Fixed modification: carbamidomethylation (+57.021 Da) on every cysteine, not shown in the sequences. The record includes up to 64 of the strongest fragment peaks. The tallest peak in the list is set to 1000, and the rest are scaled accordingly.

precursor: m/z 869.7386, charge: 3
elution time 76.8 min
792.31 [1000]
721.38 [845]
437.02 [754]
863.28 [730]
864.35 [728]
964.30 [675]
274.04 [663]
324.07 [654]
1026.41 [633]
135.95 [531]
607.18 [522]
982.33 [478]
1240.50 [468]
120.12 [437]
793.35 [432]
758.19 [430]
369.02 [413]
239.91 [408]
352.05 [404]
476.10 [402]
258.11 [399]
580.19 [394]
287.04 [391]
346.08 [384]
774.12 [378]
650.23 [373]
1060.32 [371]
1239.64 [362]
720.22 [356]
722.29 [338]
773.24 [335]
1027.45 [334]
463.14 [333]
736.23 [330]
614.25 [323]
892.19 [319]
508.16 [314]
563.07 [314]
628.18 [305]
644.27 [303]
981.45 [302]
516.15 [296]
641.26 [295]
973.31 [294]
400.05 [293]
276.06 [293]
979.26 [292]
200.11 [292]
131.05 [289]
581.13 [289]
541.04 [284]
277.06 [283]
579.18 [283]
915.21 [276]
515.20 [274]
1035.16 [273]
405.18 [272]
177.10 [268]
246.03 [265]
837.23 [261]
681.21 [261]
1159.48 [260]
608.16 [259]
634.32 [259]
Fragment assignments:
276.06: y2
476.10: y4
563.07: y5
650.23: y6
721.38: y7
792.31: y8
863.28: y9
964.30: y10
274.04: b2
437.02: b3
607.18: b5
720.22: b6
982.33: b8
758.19: b12^2+
979.26: b17^2+
246.03: a2
579.18: a5
120.12: imm(F)
135.95: imm(Y)
608.16: b5 isotope
722.29: y7 isotope
793.35: y8 isotope
Best candidate: LCYVALDFEQEM(+15.99)QTAAASSSLEK, 99%
Molecular formula: C111H175N27O41S2
Theoretical neutral mass: 2606.1880 Da
Precursor mass error: +2.3 ppm
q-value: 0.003
Protein: Actin (A0A913Y8A7)
Protein positions: 217-239
Organism: Exaiptasia diaphana
Observed mass: 2606.194 Da
Order not shown by the fragments: L1-C2, V4-A5, D7-F8, E9-M12, S20-L21, E22-K23

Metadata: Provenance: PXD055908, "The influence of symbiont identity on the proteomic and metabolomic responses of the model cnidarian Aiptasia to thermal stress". Organism of origin: Exaiptasia diaphana. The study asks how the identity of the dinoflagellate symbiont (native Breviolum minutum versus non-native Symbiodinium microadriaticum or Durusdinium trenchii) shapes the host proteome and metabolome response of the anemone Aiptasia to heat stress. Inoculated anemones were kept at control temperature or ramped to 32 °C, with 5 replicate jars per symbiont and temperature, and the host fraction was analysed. Sample conditions: material: host tissue fraction (symbionts removed). Digest: trypsin. Instrument = Orbitrap Fusion Lumos; fragmentation = HCD. MS2 resolution: low (0.5 m/z tolerance).